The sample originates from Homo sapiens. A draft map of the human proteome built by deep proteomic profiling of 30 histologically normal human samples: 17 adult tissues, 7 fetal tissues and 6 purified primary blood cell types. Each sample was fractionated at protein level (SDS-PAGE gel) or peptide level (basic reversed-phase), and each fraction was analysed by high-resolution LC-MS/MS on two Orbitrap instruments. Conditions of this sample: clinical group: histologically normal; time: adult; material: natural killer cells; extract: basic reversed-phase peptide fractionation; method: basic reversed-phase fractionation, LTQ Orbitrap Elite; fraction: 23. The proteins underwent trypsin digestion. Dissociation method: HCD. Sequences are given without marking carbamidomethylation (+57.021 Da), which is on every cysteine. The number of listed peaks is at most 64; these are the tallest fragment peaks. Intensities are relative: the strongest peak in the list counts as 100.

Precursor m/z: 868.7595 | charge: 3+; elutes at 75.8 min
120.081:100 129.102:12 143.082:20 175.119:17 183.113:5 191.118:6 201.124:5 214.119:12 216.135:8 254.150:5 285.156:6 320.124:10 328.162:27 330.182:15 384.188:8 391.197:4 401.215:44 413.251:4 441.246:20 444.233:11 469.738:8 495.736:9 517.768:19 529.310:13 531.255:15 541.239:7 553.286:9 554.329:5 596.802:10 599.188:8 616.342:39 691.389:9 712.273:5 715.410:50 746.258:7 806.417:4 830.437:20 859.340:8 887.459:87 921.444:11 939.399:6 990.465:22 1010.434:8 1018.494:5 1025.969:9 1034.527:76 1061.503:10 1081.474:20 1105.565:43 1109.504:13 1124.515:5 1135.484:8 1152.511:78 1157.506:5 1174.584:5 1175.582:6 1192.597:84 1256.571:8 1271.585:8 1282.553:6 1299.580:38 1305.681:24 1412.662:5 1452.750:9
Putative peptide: [+43.0058]-VANILHDDCAFLSAFGDVSKPER
Confidence: near certain, 99%
PTMs: carbamylation on the N-terminus
Monoisotopic mass: 2603.2438 Da
Share of listed intensity explained: 84%
Cleavages seen: 21 of 22
Taxon: Homo sapiens
Neutral mass: 2603.257 Da
Marked peaks:
120.081 100 imm F
129.102 12 ?
143.082 20 b1
175.119 17 y1
183.113 5 int LS-H2O
191.118 6 ?
201.124 5 int LS
214.119 12 b2
216.135 8 int SK
254.150 5 ?
285.156 6 ?
320.124 10 int FGD
328.162 27 b3
330.182 15 ?
384.188 8 y3-NH3
391.197 4 ?
401.215 44 y3
413.251 4 a4
441.246 20 b4
444.233 11 y8^2+
469.738 8 ?
495.736 9 ?
517.768 19 y9^2+
529.310 13 y4
531.255 15 ?
541.239 7 b9^2+
553.286 9 y10^2+
554.329 5 b5
596.802 10 y11^2+
599.188 8 ?
616.342 39 y5
691.389 9 b6
712.273 5 ?
715.410 50 y6
746.258 7 ?
806.417 4 b7
830.437 20 y7
859.340 8 ?
887.459 87 y8
921.444 11 b8
939.399 6 ?
990.465 22 ?
1010.434 8 ?
1018.494 5 ?
1025.969 9 y18^2+
1034.527 76 y9
1061.503 10 ?
1081.474 20 b9
1105.565 43 y10
1109.504 13 ?
1124.515 5 a10
1135.484 8 b10-NH3
1152.511 78 b10
1157.506 5 ?
1174.584 5 y11-H2O
1175.582 6 y11-H2O 13C
1192.597 84 y11
1256.571 8 ?
1271.585 8 a11
1282.553 6 b11-NH3
1299.580 38 b11
1305.681 24 y12
1412.662 5 b12
1452.750 9 y13